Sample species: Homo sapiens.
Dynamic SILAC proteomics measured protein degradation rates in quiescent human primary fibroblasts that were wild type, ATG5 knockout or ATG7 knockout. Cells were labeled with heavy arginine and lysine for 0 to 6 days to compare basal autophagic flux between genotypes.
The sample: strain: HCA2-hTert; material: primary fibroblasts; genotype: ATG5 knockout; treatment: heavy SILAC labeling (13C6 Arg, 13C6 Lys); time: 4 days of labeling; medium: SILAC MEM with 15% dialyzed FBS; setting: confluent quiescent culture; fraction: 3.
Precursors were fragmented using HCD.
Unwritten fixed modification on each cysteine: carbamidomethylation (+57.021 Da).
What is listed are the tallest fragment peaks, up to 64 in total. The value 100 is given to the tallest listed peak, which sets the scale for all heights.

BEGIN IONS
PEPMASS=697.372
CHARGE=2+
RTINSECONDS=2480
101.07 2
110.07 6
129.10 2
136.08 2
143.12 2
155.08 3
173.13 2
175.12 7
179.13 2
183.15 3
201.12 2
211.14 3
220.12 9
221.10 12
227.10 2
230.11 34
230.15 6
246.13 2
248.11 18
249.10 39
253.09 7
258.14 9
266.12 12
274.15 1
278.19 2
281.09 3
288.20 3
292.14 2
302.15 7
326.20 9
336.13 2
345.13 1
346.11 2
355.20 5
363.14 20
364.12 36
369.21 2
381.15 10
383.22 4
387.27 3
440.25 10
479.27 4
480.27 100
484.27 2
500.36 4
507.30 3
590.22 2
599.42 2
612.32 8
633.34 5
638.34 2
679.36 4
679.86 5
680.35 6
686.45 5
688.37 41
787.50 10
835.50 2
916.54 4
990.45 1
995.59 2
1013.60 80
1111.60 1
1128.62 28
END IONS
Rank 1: QHDPETSVLVLR
Certainty: 0.99
Elemental formula: C60H100N18O20 | Calculated mass: 1392.7361 Da | Intensity explained: 56% | Source protein: Neutral alpha-glucosidase AB (GANAB, Q14697) | Species: Homo sapiens | Neutral mass: 1392.729 Da | Order not shown by the fragments: none
Fragment assignments: 175.12 [y1+]; 288.20 [y2+]; 387.27 [y3+]; 500.36 [y4+]; 599.42 [y5+]; 686.45 [y6+]; 787.50 [y7+]; 916.54 [y8+]; 1013.60 [y9+]; 507.30 [y9++]; 1128.62 [y10+]; 633.34 [y11++]; 266.12 [b2+]; 381.15 [b3+]; 995.59 [y9-H2O+]; 1111.60 [y10-NH3+]; 248.11 [b2-H2O+]; 249.10 [b2-NH3+]; 363.14 [b3-H2O+]; 364.12 [b3-NH3+]; 590.22 [b5-NH3+]; 990.45 [b9-NH3+]; 101.07 [a1+]; 688.37 [precursor-H2O++]; 227.10 [PE internal]; 253.09 [HD internal]; 110.07 [imm H]